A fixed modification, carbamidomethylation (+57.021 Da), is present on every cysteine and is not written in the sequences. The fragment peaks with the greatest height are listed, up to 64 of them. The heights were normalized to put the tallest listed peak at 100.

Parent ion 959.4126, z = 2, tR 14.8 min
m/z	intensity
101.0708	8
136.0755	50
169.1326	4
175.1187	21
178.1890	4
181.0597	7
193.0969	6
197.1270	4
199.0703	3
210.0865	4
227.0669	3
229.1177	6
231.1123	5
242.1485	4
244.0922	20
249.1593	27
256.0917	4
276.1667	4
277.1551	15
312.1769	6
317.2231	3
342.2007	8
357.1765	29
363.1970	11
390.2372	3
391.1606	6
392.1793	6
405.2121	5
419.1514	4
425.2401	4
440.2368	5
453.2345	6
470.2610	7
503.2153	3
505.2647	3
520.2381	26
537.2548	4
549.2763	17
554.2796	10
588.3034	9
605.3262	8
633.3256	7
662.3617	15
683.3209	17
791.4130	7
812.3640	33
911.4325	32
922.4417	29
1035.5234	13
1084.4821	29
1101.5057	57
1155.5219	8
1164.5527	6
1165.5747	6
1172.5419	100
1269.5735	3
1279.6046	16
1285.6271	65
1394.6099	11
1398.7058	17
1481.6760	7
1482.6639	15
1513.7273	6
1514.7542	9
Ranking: {"ESGYSDDEIMELWSTR": "99%"}
Calculated mass: 1916.8098 Da; Precursor mass error: +0.4 ppm; Intensity explained: 25%; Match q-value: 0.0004; Measured neutral mass: 1916.811 Da; Residues the ladder does not order: E1-Y4
Explained peaks: immonium Y = 136.0755; y1 = 175.1187; b2-H2O = 199.0703; b3-H2O = 256.0917; y2 = 276.1667; y3 = 363.1970; b4-H2O = 419.1514; int EIME = 503.2153; y4 = 549.2763; y5 = 662.3617; y6 = 791.4130; y7 = 922.4417; y8 = 1035.5234; y9 = 1164.5527; y10 = 1279.6046; y11 = 1394.6099; y12 = 1481.6760

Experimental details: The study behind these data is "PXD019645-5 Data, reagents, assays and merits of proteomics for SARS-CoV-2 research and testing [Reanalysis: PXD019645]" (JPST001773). Digestion protease: trypsin. For these measurements the instrument was Orbitrap Fusion Lumos.